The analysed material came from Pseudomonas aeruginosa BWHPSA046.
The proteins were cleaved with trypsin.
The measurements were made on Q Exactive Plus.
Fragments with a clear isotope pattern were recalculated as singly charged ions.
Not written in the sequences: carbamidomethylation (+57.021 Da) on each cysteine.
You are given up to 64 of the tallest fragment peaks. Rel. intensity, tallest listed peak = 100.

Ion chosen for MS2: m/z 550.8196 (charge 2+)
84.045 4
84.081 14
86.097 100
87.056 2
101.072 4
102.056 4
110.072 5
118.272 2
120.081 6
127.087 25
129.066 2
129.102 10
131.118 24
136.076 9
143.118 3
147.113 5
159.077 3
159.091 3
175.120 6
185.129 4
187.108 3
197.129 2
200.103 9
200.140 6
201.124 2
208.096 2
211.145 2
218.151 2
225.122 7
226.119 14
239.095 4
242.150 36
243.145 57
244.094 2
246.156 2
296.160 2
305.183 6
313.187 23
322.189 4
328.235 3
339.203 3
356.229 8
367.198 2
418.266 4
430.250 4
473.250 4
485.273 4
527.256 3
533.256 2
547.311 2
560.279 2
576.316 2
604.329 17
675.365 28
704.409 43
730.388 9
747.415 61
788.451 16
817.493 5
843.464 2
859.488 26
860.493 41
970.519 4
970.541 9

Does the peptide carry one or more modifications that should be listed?
No modification to report.

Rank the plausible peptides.
* LQALAGELSAK | 0.99

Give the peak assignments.
- 84.045: imm. E-H2O
- 84.081: imm. K-NH3
- 86.097: imm. L/I
- 101.072: imm. Q
- 102.056: imm. E
- 129.066: int. AG
- 129.102: y1-H2O+
- 147.113: y1+
- 159.077: int. SA
- 185.129: int. AL
- 200.103: int. QA
- 200.140: y2-H2O+
- 201.124: y2-NH3+
- 218.151: y2+
- 225.122: b2-NH3+
- 242.150: b2+
- 296.160: b3-NH3+
- 305.183: y3+
- 313.187: b3+
- 418.266: y4+
- 430.250: y9++
- 485.273: y10-H2O++
- 547.311: y5+
- 604.329: y6+
- 675.365: y7+
- 788.451: y8+
- 859.488: y9+
- 970.519: y10-NH3+